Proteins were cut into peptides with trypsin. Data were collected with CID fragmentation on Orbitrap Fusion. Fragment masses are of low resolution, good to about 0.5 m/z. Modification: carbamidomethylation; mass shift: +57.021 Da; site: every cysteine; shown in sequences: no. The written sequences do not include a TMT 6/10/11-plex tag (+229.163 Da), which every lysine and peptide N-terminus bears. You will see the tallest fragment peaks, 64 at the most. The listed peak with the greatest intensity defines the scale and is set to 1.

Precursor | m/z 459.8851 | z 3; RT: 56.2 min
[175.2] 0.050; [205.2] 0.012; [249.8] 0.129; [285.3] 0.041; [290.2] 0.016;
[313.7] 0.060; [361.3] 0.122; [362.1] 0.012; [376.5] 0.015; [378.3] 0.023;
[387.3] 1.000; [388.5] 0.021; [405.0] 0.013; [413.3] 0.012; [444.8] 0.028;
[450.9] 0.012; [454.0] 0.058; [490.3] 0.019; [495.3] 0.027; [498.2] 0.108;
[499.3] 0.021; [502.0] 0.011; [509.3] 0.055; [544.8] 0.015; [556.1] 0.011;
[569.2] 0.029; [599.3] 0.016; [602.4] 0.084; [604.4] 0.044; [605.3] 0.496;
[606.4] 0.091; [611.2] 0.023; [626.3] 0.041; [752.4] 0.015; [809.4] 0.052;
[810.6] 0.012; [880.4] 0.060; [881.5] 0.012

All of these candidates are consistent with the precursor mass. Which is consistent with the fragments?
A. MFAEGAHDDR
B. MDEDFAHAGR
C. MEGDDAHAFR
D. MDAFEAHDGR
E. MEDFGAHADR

E fits best. Matched b and y ions by option: 7 for A, 6 for B, 6 for C, 4 for D and 19 for E.

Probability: 0.99
Explained peaks: y1 175.2 | y4²⁺ 249.8 | y5²⁺ 285.3 | y6²⁺ 313.7 | y3 or b1 361.3 | y7-H2O²⁺ 378.3 | y7²⁺ 387.3 | y8²⁺ 444.8 | precursor-H2O³⁺ 454.0 | b2 490.3 | y4 498.2 | y4 iso1 499.3 | y5 569.2 | b9²⁺ 602.4 | b3 605.3 | b3 iso1 606.4 | y6 626.3 | b4 752.4 | b5 809.4 | b6 880.4 | b6 iso1 881.5